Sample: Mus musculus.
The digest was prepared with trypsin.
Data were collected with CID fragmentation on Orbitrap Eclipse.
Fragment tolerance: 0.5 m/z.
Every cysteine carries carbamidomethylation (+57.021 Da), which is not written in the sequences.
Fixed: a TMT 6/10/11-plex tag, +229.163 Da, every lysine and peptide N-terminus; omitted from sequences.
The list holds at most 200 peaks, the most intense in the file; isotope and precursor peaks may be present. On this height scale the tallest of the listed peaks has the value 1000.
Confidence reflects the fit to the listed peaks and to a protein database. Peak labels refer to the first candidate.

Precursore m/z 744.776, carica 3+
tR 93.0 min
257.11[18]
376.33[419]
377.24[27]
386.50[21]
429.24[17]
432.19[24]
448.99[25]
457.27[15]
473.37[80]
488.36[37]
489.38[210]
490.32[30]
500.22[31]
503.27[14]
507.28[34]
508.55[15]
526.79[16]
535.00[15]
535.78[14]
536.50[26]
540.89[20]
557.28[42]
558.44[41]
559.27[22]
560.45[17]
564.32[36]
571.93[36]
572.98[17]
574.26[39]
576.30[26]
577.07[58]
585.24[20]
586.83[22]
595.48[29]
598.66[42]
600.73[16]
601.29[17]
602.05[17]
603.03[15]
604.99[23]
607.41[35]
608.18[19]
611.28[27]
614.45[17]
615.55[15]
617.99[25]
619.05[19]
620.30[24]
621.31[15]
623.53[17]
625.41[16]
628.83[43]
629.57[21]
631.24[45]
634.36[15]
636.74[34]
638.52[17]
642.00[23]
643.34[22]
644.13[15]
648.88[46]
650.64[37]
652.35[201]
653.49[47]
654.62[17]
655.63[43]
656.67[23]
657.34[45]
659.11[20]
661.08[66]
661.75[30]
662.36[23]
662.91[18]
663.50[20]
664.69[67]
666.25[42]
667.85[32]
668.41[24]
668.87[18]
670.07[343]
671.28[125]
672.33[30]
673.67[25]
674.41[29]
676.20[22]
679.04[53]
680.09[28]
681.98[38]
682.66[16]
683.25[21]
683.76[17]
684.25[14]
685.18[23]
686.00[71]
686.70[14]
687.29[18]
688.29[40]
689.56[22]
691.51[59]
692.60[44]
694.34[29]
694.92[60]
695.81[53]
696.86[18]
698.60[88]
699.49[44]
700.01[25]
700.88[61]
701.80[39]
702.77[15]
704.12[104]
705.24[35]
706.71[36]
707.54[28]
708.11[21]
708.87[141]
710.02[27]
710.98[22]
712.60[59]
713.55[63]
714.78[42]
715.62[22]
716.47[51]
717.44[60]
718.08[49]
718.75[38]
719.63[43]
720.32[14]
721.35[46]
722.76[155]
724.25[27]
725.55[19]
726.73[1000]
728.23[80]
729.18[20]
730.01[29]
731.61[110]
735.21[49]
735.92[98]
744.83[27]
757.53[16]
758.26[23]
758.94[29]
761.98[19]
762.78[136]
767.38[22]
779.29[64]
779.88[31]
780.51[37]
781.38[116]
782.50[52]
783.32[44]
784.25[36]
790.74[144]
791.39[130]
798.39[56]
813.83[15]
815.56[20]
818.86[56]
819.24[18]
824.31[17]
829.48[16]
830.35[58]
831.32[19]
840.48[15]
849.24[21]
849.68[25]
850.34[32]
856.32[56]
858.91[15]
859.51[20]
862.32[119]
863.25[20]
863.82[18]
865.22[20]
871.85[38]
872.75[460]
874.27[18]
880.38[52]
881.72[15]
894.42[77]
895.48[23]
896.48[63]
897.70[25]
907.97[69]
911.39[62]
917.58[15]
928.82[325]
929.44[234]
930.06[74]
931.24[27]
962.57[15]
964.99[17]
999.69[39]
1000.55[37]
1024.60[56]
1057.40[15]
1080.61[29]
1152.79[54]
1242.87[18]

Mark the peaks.
376.33: y1
377.24: y1 M+1
489.38: y2
490.32: y2 M+1
652.35: y3
653.49: y3 M+1
670.07: b10(2+)
726.73: b11(2+)
781.38: y4
782.50: y4 M+1
790.74: b12(2+)
872.75: b13(2+)
894.42: y5
896.48: b7
928.82: b14(2+)
1024.60: b8
1080.61: y6

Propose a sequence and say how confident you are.
1. GGVQVLLQQWIEYIK	0.99